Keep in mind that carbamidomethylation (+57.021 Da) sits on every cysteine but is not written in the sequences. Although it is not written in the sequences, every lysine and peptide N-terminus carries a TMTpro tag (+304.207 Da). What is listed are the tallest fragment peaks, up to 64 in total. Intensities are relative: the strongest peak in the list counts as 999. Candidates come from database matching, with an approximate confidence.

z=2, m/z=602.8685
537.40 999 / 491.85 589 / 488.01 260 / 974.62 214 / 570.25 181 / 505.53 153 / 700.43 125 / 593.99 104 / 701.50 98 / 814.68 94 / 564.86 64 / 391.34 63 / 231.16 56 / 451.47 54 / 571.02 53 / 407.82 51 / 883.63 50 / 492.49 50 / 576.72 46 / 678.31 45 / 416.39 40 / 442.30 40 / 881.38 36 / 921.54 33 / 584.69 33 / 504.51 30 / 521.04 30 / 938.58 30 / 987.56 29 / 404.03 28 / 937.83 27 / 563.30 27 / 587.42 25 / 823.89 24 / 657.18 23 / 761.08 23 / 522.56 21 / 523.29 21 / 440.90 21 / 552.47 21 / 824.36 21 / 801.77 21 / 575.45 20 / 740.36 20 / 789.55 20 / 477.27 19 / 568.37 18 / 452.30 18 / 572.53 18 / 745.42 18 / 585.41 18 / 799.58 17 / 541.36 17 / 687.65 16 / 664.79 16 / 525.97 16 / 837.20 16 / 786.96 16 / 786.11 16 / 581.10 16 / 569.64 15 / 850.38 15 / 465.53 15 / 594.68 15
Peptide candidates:
#1 VTVPLMGAI | 35%
Assigned peaks:
y4 391.34
y5 504.51
b2 505.53
prec-H2O++ 593.99
y7 700.43
b5 814.68
a7 974.62

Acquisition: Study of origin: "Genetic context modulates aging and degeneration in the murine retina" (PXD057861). Sample origin: Mus musculus. The sample: material: retina; mixed conditions: nine mouse strains at 4, 12 and 18 months, both sexes, plus pooled carrier channel. Peptides were produced with trypsin as the protease. Fragment spectra were generated by CID and measured on Orbitrap Eclipse. Fragment masses are of low resolution, good to about 0.5 m/z.